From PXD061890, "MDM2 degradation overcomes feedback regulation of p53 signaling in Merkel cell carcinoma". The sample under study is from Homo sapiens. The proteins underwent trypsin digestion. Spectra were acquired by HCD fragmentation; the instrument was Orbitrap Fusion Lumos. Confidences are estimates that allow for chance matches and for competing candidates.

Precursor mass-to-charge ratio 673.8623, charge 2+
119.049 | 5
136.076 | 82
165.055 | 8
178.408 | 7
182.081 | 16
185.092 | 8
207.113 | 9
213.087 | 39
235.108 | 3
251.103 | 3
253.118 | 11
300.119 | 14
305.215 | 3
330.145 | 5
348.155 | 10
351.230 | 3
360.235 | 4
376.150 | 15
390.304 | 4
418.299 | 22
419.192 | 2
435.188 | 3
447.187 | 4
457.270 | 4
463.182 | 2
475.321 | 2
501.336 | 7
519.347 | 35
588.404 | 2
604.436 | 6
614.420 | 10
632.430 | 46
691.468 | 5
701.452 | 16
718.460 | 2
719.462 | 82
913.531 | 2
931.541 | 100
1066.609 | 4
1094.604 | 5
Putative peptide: [TMTpro]-LTISPDYAY (99%)
Mods: a TMTpro tag on the N-terminus; Chemical formula: C57[13C]7H96N10[15N]2O19; Monoisotopic mass: 1345.7090 Da; Share of listed intensity explained: 89%; Bonds covered: 7 of 8; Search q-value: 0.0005; Observed mass: 1345.710 Da
Matched peaks: {"136.076": "immonium Y", "182.081": "y1", "185.092": "internal-SP", "213.087": "internal-PD", "235.108": "y2-H2O", "253.118": "y2", "300.119": "internal-SPD", "305.215": "whole tag", "376.150": "internal-PDY", "390.304": "a1", "418.299": "b1", "447.187": "internal-PDYA", "463.182": "internal-SPDY", "501.336": "b2-H2O", "519.347": "b2", "604.436": "a3", "614.420": "b3-H2O", "632.430": "b3", "691.468": "a4", "701.452": "b4-H2O", "719.462": "b4", "913.531": "b6-H2O", "931.541": "b6", "1066.609": "a7", "1094.604": "b7"}